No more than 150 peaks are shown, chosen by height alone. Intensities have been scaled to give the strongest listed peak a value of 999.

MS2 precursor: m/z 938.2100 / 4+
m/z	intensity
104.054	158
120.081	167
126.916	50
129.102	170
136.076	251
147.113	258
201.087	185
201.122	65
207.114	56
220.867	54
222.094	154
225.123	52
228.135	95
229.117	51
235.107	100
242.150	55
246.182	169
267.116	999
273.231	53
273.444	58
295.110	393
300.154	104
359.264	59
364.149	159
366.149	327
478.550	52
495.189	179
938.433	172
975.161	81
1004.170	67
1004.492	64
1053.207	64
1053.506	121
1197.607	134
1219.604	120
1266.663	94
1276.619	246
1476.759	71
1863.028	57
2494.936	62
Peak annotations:
147.11 y1
246.18 y2
359.26 y3
1266.66 y11
1197.61 y20^2+
295.11 b2
366.15 b3
495.19 b4
129.10 y1-H2O
267.12 a2
201.09 AE internal
201.12 EV-CO internal
207.11 YA-CO internal
228.14 LN internal
229.12 EV internal
235.11 YA internal
300.15 AEV internal
364.15 YAE internal
104.05 M immonium
120.08 F immonium
136.08 Y immonium
Proposed peptides:
- MYAEVFSGLNEDPKEHFQTIFGENHEELVLVK, strong, 90%
Modifications: none | Error: +0.7 ppm | Share of listed intensity explained: 72% | Cleavages seen: 8 of 31 | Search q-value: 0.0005 | Protein match: GTP cyclohydrolase 1 (folE, P19465) | Residues: 39-70 | Taxon: Bacillus subtilis | Neutral mass: 3748.811 Da

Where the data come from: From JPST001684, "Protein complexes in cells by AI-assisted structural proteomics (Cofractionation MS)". The origin of the sample is Bacillus subtilis subsp. subtilis str. 168. Sample conditions: strain: 168. Proteolytic enzyme: trypsin. The mass spectrometer used for acquisition was Q Exactive.